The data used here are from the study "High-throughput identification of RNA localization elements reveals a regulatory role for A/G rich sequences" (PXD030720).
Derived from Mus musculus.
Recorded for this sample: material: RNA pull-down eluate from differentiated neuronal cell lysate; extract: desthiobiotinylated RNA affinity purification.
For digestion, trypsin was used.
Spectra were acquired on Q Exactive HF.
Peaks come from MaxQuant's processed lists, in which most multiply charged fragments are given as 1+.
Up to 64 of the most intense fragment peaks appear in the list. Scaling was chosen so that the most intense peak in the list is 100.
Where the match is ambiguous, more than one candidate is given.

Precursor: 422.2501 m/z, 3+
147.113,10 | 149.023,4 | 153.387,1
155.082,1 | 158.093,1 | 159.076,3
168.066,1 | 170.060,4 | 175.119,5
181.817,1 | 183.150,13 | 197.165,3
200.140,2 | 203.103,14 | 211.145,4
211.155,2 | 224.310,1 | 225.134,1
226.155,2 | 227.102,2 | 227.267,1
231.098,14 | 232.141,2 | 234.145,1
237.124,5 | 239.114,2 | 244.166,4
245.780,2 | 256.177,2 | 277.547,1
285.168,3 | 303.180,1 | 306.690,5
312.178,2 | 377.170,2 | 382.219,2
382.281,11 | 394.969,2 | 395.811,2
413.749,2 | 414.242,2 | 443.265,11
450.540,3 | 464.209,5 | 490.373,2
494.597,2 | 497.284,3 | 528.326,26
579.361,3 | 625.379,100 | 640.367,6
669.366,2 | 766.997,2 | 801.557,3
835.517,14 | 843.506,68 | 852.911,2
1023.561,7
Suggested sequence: TEAKPIPGARPK
Chance of being right: 99%
Molecular formula: C56H97N17O16 | Calculated monoisotopic mass: 1263.7299 Da | Error: -1.1 ppm | Share of listed intensity explained: 54% | Bonds covered: 6 of 11 | From protein: G-protein coupled receptor-associated sorting protein 2 (Gprasp2, Q8BUY8) | Location: 109-120
Matched peaks:
- y1, 147.113
- y2, 244.166
- y5, 528.326
- y6, 625.379
- y8, 835.517
- b2, 231.098
- b6, 640.367
- y2-H2O, 226.155
- a2, 203.103
- PG internal, 155.082
- PI-CO internal, 183.150
- AK internal, 200.140
- PI internal, 211.145
- GAR internal, 285.168
- PGAR internal, 382.219